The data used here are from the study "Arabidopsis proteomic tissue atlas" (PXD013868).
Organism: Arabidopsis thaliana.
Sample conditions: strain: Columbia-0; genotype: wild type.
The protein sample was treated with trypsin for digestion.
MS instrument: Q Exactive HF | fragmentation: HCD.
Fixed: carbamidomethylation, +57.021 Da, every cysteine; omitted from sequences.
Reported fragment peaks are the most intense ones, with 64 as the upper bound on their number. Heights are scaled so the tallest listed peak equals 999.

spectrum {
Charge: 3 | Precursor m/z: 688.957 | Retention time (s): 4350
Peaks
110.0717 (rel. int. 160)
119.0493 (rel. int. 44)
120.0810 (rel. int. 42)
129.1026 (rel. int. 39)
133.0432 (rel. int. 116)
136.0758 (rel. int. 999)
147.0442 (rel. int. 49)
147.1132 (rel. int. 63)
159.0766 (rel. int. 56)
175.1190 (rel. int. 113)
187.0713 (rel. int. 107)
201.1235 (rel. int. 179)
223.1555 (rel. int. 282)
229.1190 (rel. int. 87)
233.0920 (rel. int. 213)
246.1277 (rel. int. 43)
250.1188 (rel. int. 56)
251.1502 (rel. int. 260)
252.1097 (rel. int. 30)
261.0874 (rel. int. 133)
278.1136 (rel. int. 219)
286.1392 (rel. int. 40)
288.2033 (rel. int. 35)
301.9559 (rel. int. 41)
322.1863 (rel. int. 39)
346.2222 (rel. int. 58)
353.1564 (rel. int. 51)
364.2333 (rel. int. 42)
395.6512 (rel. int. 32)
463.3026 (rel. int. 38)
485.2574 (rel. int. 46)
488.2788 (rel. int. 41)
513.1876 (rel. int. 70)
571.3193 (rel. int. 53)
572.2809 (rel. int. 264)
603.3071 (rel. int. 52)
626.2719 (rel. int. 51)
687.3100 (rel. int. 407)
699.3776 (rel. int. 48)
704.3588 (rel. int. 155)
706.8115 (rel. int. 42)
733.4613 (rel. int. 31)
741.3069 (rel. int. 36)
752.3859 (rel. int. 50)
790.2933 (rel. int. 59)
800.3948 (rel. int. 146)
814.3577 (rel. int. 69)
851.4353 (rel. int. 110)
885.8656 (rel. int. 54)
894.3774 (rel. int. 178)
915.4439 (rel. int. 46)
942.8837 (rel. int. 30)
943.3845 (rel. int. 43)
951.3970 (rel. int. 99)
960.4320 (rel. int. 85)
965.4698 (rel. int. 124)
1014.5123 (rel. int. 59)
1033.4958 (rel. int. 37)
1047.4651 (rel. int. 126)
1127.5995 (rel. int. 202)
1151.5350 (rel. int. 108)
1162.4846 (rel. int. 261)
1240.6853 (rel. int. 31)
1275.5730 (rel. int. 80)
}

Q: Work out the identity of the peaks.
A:
immonium H	110.0717
immonium F	120.0810
immonium C(cam)	133.0432
immonium Y	136.0758
y1	175.1190
internal-IN[Deamidated]-CO	201.1235
internal-HI-CO	223.1555
internal-IN[Deamidated]	229.1190
a2	250.1188
internal-HI	251.1502
internal-NH	252.1097
b2-NH3	261.0874
b2	278.1136
y2	322.1863
internal-TNH	353.1564
b6²⁺	395.6512
y3	485.2574
internal-CTNH	513.1876
y4	572.2809
y5	687.3100
y11²⁺	706.8115
b6	790.2933
y6	800.3948
y13²⁺	814.3577
y14-NH3²⁺	885.8656
y14²⁺	894.3774
y15-NH3²⁺	942.8837
y7-NH3	943.3845
y15²⁺	951.3970
y7	960.4320
y8	1047.4651
y9	1162.4846
y10	1275.5730

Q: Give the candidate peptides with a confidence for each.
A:
- YNCTNHIN[Deamidated]SCIDSYFR | 99%